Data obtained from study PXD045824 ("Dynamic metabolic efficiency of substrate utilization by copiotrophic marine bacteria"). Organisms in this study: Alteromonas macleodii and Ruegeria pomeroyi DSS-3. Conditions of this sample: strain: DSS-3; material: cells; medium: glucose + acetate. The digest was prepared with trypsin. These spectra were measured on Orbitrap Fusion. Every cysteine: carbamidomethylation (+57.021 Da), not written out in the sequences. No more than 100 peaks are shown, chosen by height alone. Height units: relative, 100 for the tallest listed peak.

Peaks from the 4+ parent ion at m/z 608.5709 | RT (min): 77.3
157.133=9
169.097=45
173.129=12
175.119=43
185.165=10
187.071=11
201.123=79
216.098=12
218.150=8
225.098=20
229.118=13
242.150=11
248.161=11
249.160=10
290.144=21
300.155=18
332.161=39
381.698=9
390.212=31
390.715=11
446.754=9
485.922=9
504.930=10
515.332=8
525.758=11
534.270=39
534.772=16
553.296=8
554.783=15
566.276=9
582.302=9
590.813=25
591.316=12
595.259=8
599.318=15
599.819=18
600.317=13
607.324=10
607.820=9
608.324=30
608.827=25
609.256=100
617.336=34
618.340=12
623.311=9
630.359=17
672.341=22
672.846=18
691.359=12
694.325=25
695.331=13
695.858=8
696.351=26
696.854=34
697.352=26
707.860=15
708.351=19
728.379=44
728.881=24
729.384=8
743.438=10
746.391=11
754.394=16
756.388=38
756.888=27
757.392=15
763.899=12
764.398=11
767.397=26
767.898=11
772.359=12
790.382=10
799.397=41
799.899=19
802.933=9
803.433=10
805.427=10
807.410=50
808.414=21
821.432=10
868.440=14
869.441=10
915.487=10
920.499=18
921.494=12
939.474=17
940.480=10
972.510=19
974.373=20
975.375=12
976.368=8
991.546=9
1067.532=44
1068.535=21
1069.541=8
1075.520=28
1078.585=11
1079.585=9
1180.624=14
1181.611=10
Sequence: VSQNHQLIPAYLGAANHGNGLTR
Confidence: confident, 99%
Calculated mass: 2430.2516 Da; Precursor error: +1.2 ppm; Cleavages seen: 12 of 22; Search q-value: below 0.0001; Taxon: Ruegeria pomeroyi; Precursor neutral mass: 2430.254 Da
Peak labels: 175.119 y1, 617.336 y6, 754.394 y7, 868.440 y8, 939.474 y9, 1067.532 y11, 534.270 y11^2+, 1180.624 y12, 590.813 y12^2+, 672.341 y13^2+, 707.860 y14^2+, 756.388 y15^2+, 694.325 b6, 807.410 b7, 920.499 b8, 525.758 y11-17^2+, 582.302 y12-17^2+, 169.097 b2-18, 790.382 b7-17, 242.150 internal LGA, 332.161 internal PAY, 534.772 y11^2+ iso1, 591.316 y12^2+ iso1, 618.340 y6 iso1, 672.846 y13^2+ iso1, 695.331 b6 iso1, 756.888 y15^2+ iso1, 757.392 y15^2+ iso2, 808.414 b7 iso1, 869.441 y8 iso1, 921.494 b8 iso1, 940.480 y9 iso1, 1068.535 y11 iso1, 1069.541 y11 iso2